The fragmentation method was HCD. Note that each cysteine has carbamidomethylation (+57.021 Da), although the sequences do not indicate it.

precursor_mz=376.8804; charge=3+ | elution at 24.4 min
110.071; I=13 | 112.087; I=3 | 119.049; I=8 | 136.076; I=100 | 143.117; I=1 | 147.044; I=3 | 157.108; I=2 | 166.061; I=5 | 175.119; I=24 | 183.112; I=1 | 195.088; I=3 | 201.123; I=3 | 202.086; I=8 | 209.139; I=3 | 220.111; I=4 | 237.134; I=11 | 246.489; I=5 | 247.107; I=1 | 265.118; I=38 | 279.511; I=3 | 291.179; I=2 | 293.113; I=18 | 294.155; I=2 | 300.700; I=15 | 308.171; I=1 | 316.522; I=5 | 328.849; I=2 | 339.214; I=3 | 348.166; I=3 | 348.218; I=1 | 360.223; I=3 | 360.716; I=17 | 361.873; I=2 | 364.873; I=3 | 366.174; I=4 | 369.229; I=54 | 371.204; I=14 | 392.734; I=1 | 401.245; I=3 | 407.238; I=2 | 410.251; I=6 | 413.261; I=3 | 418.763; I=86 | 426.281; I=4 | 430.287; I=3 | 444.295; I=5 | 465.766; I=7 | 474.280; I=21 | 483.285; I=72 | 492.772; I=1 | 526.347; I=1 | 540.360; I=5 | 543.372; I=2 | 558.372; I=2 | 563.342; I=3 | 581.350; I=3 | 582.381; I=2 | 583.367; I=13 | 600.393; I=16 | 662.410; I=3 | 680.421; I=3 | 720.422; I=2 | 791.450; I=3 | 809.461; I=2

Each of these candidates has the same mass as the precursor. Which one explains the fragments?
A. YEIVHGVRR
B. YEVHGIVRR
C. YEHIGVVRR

Option B: YEVHGIVRR.

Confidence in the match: confident
Assigned peaks: 175.119 = y1 | 430.287 = y3 | 543.372 = y4 | 600.393 = y5 | 300.700 = y5^2 | 369.229 = y6^2 | 246.489 = y6^3 | 418.763 = y7^2 | 279.511 = y7^3 | 483.285 = y8^2 | 293.113 = b2 | 157.108 = y1-H2O | 413.261 = y3-NH3 | 526.347 = y4-NH3 | 583.367 = y5-NH3 | 720.422 = y6-NH3 | 360.716 = y6-NH3^2 | 410.251 = y7-NH3^2 | 474.280 = y8-H2O^2 | 265.118 = a2 | 371.204 = precursor-NH3^3 | 195.088 = HG internal | 209.139 = VH-CO internal | 237.134 = VH internal | 294.155 = VHG internal | 308.171 = HGI internal | 348.166 = EVH-H2O internal | 366.174 = EVH internal | 407.238 = VHGI internal | 426.281 = GIVR internal | 110.071 = immonium H | 112.087 = immonium R-NH3 | 136.076 = immonium Y